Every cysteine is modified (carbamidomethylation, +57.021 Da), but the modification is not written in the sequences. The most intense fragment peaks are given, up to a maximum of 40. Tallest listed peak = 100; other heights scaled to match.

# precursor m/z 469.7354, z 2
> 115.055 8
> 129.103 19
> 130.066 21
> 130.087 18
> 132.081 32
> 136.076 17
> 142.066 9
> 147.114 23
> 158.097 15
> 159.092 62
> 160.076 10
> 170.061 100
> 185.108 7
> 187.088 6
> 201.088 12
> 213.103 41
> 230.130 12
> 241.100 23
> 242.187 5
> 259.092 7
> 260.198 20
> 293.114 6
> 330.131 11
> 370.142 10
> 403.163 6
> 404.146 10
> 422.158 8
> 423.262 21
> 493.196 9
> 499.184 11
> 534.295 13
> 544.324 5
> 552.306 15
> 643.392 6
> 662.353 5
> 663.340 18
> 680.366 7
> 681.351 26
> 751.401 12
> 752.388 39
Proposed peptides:
  WAEQ(deam)YLK (confidence 0.99)
Monoisotopic mass: 937.4545 Da
Bond coverage: 6 of 6
From protein: Endoplasmic reticulum resident protein 29 (ERP29, P30040)
Order not fixed by the main ion series: none
Marked peaks: 159.092 immonium W | 752.388 y6 | 681.351 y5 | 147.114 y1 | 423.262 y3 | 260.198 y2 | 129.103 y1-H2O | 130.087 y1-NH3 | 663.340 y5-H2O | 136.076 immonium Y | 552.306 y4 | 534.295 y4-H2O | 230.130 a2 | 201.088 internal AE | 499.184 b4-NH3 | 330.131 internal AEQ(deam) | 404.146 internal EQ(deam)Y-H2O | 493.196 internal AEQ(deam)Y | 422.158 internal EQ(deam)Y | 259.092 internal EQ(deam) | 293.114 internal Q(deam)Y | 242.187 y2-H2O

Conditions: The analysed material came from Homo sapiens. Digestion enzyme: trypsin. The spectra were recorded with HCD fragmentation.